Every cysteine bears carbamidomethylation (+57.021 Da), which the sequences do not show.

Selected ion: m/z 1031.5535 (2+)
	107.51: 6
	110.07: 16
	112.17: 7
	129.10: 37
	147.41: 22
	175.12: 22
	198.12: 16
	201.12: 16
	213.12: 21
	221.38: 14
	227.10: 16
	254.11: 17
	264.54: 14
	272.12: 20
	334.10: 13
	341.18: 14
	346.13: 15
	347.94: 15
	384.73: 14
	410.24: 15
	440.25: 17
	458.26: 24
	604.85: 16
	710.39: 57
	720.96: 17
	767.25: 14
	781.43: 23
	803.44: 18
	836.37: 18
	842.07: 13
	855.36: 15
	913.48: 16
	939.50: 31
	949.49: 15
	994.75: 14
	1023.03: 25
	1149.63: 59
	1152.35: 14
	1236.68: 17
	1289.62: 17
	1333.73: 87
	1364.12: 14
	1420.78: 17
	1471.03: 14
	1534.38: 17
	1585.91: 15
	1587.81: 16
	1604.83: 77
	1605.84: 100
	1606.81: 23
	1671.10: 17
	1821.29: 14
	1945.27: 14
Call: KSLEPSSPSPLGTAPHTSLR
Certainty: 90%
Modifications: none
Molecular formula: C89H148N26O30
Calculated monoisotopic mass: 2061.0855 Da
Precursor mass error: +3.4 ppm
Share of listed intensity explained: 58%
Backbone bonds with an ion: 9 of 19
Precursor neutral mass: 2061.092 Da
Annotated peaks: [(175.12, "y1"), (710.39, "y6"), (781.43, "y7"), (939.50, "y9"), (1149.63, "y11"), (1236.68, "y12"), (1333.73, "y13"), (1420.78, "y14"), (1604.83, "y16"), (458.26, "b4"), (913.48, "b9"), (1587.81, "y16-NH3"), (198.12, "b2-H2O"), (440.25, "b4-H2O"), (1023.03, "prec-NH3++"), (201.12, "SL internal"), (227.10, "EP internal"), (254.11, "PSS-H2O internal"), (272.12, "PSS internal"), (110.07, "imm. H"), (1605.84, "y16 isotope")]

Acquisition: Sample conditions: run type: standard. The fragments were produced by HCD. No biological sample was used; the peptides were synthesised.